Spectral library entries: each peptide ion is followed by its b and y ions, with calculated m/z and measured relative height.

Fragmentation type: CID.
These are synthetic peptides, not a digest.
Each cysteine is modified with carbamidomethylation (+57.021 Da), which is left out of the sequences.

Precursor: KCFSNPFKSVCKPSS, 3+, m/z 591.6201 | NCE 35
193.082:1 = y2
262.120:1 = b4^2
289.133:7 = b2
290.135:12 = y3
319.142:1 = b5^2
339.168:1 = y6^2
367.668:3 = b6^2
382.684:1 = y7^2
418.230:4 = y4
436.201:2 = b3
441.202:1 = b7^2
446.731:6 = y8^2
505.250:2 = b8^2
520.266:1 = y9^2
523.233:2 = b4
548.766:7 = b9^2
568.792:8 = y10^2
578.260:13 = y5
598.300:2 = b10^2
625.814:1 = y11^2
637.276:15 = b5
669.330:6 = y12^2
677.329:7 = y6
678.315:9 = b11^2
734.329:6 = b6
742.363:36 = b12^2
742.864:36 = y13^2
764.361:32 = y7
790.889:1 = b13^2
822.879:100 = y14^2
834.405:2 = b14^2
881.397:18 = b7
892.456:10 = y8
1009.492:3 = b8
1039.524:1 = y9
1096.524:1 = b9
1136.577:2 = y10
1195.593:2 = b10
1250.620:1 = y11
1337.652:1 = y12
1355.624:3 = b11
1484.720:1 = y13

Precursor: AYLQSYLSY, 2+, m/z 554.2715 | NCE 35
182.081:36 = y1
235.108:5 = b2
269.113:25 = y2
348.192:12 = b3
382.197:19 = y3
476.250:34 = b4
545.261:100 = y4
563.282:7 = b5
632.293:45 = y5
726.346:28 = b6
760.351:6 = y6
839.430:29 = b7
873.435:1 = y7
926.462:62 = b8

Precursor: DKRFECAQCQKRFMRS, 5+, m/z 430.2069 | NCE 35
134.082:1 = b3^3
183.104:1 = b4^3
197.099:1 = y3^2
200.619:1 = b3^2
226.119:2 = b5^3
244.129:1 = b2
262.151:1 = y2
270.634:1 = y4^2
274.153:1 = b4^2
275.490:1 = y6^3
279.462:1 = b6^3
303.141:1 = b7^3
338.674:3 = b5^2
345.827:1 = b8^3
348.684:3 = y5^2
371.520:3 = y8^3
393.191:4 = y3
399.171:3 = b9^3
412.732:100 = y6^2
414.206:8 = y9^3
418.690:10 = b6^2
437.885:9 = y10^3
441.857:1 = b10^3
454.208:7 = b7^2
476.761:52 = y7^2
484.555:2 = b11^3
518.237:4 = b8^2
534.243:6 = y12^3
540.260:4 = y4
547.299:2 = b4
556.776:15 = y8^2
583.266:5 = y13^3
585.612:1 = b13^3
598.253:1 = b9^2
620.806:9 = y9^2
629.292:1 = b14^3
635.299:1 = y14^3
656.324:4 = y10^2
676.341:1 = b5
681.326:1 = b15^3
696.361:1 = y5
726.330:1 = b11^2
736.339:2 = y11^2
800.861:1 = y12^2
804.380:1 = b12^2
836.372:1 = b6
874.395:1 = y13^2
907.409:1 = b7
943.435:1 = b14^2
1035.468:1 = b8

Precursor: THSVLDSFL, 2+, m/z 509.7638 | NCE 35
213.111:1 = b4^2
239.114:1 = b2
279.170:23 = y2
326.146:1 = b3
327.166:1 = b6^2
366.202:12 = y3
370.682:2 = b7^2
425.214:7 = b4
444.217:100 = b8^2
459.240:1 = y8^2
481.229:31 = y4
538.298:21 = b5
594.313:4 = y5
653.325:22 = b6
740.357:37 = b7
780.414:1 = y7
887.426:99 = b8

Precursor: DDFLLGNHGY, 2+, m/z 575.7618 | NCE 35
182.081:2 = y1
231.061:3 = b2
239.103:2 = y2
274.117:1 = y5^2
376.162:8 = y3
378.130:28 = b3
387.201:1 = y7^2
460.735:9 = y8^2
485.225:2 = b9^2
490.204:9 = y4
491.214:42 = b4
518.248:1 = y9^2
547.226:100 = y5
604.298:55 = b5
660.310:64 = y6
661.319:24 = b6
773.394:23 = y7
775.362:3 = b7
912.421:4 = b8
920.462:8 = y8
969.442:4 = b9
1035.489:1 = y9

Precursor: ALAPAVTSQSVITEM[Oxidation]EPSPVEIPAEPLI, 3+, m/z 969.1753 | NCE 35
342.239:33 = y3
353.218:1 = b4
424.255:4 = b5
471.281:4 = y4
523.324:16 = b6
542.318:1 = y5
624.372:8 = b7
639.371:100 = y6
711.404:3 = b8
752.455:26 = y7
839.462:7 = b9
881.498:13 = y8
926.494:18 = b10
980.566:2 = y9
1025.563:26 = b11
1077.619:44 = y10
1138.647:46 = b12
1164.651:2 = y11
1239.694:12 = b13
1261.704:25 = y12
1368.737:11 = b14
1390.746:5 = y13
1515.772:9 = b15
1537.782:2 = y14
1644.815:12 = b16
1741.868:1 = b17
1767.872:2 = y16
1828.900:4 = b18
1880.956:1 = y17
1980.025:1 = y18

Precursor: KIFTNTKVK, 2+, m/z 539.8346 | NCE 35
238.166:2 = y4^2
242.186:21 = b2
246.181:16 = y2
295.187:2 = y5^2
345.711:2 = y6^2
353.200:3 = b6^2
374.276:9 = y3
389.255:15 = b3
417.248:8 = b7^2
419.245:9 = y7^2
466.782:37 = b8^2
475.324:22 = y4
475.787:88 = y8^2
490.302:25 = b4
589.367:12 = y5
604.345:14 = b5
690.414:31 = y6
705.393:6 = b6
833.488:38 = b7
837.483:100 = y7
932.556:62 = b8
950.567:92 = y8

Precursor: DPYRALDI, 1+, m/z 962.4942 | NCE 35
376.150:1 = b3
431.250:1 = y4
532.251:1 = b4
587.351:1 = y5
603.289:1 = b5
716.373:16 = b6
750.414:4 = y6
831.400:15 = b7
847.467:100 = y7

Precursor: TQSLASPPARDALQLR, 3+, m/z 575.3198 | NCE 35
175.119:1 = y1
230.114:7 = b2
265.176:1 = y4^2
288.203:1 = y2
317.146:1 = b3
358.208:1 = y6^2
416.262:1 = y3
430.230:1 = b4
436.259:1 = y7^2
471.778:1 = y8^2
501.267:1 = b5
505.275:1 = b10^2
520.304:1 = y9^2
529.346:1 = y4
562.788:1 = b11^2
568.830:2 = y10^2
588.299:1 = b6
598.307:1 = b12^2
600.383:1 = y5
612.346:9 = y11^2
647.865:13 = y12^2
685.352:1 = b7
704.407:11 = y13^2
715.410:1 = y6
718.878:1 = b14^2
747.923:100 = y14^2
775.420:1 = b15^2
782.404:1 = b8
811.952:1 = y15^2
853.441:1 = b9
1009.543:1 = b10
1195.607:1 = b12

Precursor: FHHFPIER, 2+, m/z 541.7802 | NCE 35
175.119:3 = y1
285.135:65 = b2
304.162:1 = y2
331.187:1 = y5^2
390.203:1 = b6^2
399.716:21 = y6^2
417.246:1 = y3
422.194:15 = b3
468.246:12 = y7^2
514.298:25 = y4
569.262:7 = b4
661.367:26 = y5
666.315:1 = b5
779.399:1 = b6
798.426:100 = y6
908.441:3 = b7
935.485:2 = y7

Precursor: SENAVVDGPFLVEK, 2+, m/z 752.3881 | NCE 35
217.082:1 = b2
276.155:5 = y2
331.125:4 = b3
375.224:7 = y3
395.229:1 = y7^2
402.162:14 = b4
488.308:3 = y4
501.230:25 = b5
502.277:5 = y9^2
551.811:1 = y10^2
587.329:1 = y11^2
600.299:17 = b6
635.376:2 = y5
644.351:6 = y12^2
715.326:17 = b7
732.429:9 = y6
772.347:3 = b8
789.451:40 = y7
869.400:1 = b9
904.477:63 = y8
1003.546:100 = y9
1016.468:2 = b10
1102.614:25 = y10
1129.552:7 = b11
1173.651:4 = y11
1228.621:10 = b12
1287.694:1 = y12
1357.663:4 = b13